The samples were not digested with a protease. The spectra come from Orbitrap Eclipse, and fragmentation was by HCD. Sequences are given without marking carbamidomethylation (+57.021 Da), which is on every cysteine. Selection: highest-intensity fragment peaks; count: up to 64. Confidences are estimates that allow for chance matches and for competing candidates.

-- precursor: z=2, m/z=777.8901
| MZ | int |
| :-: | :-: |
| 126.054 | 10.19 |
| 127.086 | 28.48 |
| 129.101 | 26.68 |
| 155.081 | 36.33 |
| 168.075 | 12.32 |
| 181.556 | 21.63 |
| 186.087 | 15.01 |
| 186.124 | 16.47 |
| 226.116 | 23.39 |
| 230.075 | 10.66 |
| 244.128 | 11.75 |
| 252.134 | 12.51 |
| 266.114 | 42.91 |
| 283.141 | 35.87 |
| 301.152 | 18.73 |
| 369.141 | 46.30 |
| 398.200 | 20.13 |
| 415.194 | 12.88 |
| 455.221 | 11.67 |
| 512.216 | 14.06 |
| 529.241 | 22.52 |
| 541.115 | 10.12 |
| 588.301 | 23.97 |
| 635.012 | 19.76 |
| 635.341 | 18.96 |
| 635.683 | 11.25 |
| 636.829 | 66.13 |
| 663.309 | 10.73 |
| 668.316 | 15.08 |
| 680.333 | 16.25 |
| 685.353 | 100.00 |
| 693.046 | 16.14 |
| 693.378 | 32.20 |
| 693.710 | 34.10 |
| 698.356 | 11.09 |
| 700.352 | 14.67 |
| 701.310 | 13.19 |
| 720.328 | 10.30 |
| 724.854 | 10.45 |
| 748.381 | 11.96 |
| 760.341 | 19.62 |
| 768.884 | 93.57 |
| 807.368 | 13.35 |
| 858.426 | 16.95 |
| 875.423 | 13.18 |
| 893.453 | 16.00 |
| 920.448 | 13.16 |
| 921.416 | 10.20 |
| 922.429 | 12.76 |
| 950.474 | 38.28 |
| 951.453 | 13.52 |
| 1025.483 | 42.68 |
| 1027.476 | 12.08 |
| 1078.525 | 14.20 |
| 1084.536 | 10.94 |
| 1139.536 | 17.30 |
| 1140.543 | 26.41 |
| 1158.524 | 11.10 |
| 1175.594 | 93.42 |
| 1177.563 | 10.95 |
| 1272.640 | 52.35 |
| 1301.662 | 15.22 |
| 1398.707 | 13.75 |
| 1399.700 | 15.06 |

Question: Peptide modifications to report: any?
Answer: The answer is no.

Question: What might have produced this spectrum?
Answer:
#1 QGPPPQGGRPQGPPQG | 0.99

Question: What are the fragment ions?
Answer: 127.09 is int. GP-CO, 155.08 is int. GP, 168.08 is b2-H2O, 186.09 is b2, 226.12 is int. PQ, 252.13 is int. GPP, 266.11 is b3-NH3, 283.14 is b3, 301.15 is y3, 398.20 is y4, 455.22 is y5, 588.30 is y12²⁺, 636.83 is y13²⁺, 663.31 is y7-NH3, 680.33 is y7, 685.35 is y14²⁺, 768.88 is prec-H2O²⁺, 858.43 is b9-NH3, 893.45 is y9, 950.47 is y10, 1078.53 is y11, 1140.54 is b12-NH3, 1175.59 is y12, 1272.64 is y13

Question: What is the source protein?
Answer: Salivary acidic proline-rich phosphoprotein 1/2 (PRH1, P02810), residues 147 to 162.